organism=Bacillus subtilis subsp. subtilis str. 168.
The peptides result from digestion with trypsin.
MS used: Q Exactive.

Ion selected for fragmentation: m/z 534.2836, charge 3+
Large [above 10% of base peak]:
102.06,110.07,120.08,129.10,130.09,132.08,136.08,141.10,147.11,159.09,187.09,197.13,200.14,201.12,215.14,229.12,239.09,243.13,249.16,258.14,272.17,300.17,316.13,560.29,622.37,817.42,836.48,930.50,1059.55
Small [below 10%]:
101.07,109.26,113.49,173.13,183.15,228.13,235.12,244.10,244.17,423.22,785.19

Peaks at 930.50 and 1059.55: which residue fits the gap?
Here the gap is 129.05, a match for glutamate (E) with its residue mass of 129.04.

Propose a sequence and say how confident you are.
LELWEIGSLHFEK
Reliability: 99%

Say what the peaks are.
147.11 (y(1)); 423.22 (y(3)); 560.29 (y(4)); 817.42 (y(7)); 930.50 (y(8)); 1059.55 (y(9)); 243.13 (b(2)); 129.10 (y(1)-H2O); 130.09 (y(1)-NH3); 258.14 (y(2)-H2O); 215.14 (a(2)); 173.13 (SL-CO internal); 201.12 (SL internal); 272.17 (LW-CO internal); 300.17 (LW internal); 316.13 (WE internal); 102.06 (Imm-E); 110.07 (Imm-H); 120.08 (Imm-F); 159.09 (Imm-W)